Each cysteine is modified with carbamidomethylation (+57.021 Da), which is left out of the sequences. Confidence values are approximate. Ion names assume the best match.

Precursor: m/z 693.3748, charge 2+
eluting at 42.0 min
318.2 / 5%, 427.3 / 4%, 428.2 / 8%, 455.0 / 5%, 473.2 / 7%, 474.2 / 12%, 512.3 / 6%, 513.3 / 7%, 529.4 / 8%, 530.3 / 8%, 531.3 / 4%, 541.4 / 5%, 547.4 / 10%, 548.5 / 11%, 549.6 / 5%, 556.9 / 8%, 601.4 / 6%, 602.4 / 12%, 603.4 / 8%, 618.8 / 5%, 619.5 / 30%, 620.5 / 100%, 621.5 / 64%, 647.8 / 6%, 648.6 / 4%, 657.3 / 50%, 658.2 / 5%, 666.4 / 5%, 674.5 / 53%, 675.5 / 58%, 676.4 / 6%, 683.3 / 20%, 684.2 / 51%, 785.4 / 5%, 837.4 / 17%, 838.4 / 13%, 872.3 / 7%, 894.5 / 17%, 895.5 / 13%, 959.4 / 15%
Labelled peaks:
ion	m/z
y(9)	785.4
y(10)	872.3
y(11)	959.4
b(4)	427.3
b(6)	601.4
prec-18^2	684.2
Shortlist:
#1 ITLVSSGSGTMGAAK[Label:13C(6)] [55%]
#2 another sequence or form [45%]
Precursor neutral mass: 1384.735 Da

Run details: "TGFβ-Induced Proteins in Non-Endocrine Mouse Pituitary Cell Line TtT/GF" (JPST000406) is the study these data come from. Sample source (organism): Mus musculus. Sample conditions: strain: TtT/GF; material: cultured cells; silac mix: vehicle (light) and SB431542 TGFβ receptor I inhibitor (heavy); fraction: fraction 22. Digestion was done with trypsin. Run on LTQ Orbitrap. Expect fragment mass errors of up to 0.5 m/z.